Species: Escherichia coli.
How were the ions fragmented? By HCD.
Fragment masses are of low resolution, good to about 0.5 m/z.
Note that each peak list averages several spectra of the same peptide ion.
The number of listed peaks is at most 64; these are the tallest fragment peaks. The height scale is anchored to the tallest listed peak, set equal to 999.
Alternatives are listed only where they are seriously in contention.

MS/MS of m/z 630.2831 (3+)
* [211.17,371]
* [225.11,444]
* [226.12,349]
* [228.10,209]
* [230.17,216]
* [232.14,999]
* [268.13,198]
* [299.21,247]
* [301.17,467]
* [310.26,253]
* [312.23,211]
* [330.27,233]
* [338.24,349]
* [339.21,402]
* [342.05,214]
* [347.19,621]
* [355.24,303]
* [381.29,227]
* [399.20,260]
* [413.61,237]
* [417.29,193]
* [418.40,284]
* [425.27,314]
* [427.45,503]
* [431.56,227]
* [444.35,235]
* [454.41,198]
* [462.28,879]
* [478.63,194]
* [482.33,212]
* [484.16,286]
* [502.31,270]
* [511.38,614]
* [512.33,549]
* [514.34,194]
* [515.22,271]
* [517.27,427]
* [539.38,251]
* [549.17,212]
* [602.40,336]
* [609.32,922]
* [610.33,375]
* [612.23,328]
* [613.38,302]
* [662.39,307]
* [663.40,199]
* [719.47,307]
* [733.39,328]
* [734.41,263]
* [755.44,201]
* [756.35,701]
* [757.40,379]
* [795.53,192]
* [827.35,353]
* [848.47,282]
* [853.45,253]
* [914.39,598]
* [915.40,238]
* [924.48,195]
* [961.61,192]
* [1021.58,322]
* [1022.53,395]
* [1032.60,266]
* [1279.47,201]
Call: GENPLVDSYSAFFDN(deam)GR
Est. probability: 0.99
Modifications: deamidation on N15; Chemical formula: C83H117N21O30; Calculated monoisotopic mass: 1887.8275 Da; Share of listed intensity explained: 34%; Protein's organism: Escherichia coli; Order taken from the database: G1-N3, P4-L5, D7-S8, G16-R17
What each peak is:
232.14 → y2
347.19 → y3
462.28 → y4
609.32 → y5
756.35 → y6
827.35 → y7
914.39 → y8
539.38 → y9^2
1279.47 → y11
301.17 → b3
511.38 → b5
757.40 → y6 iso1
915.40 → y8 iso1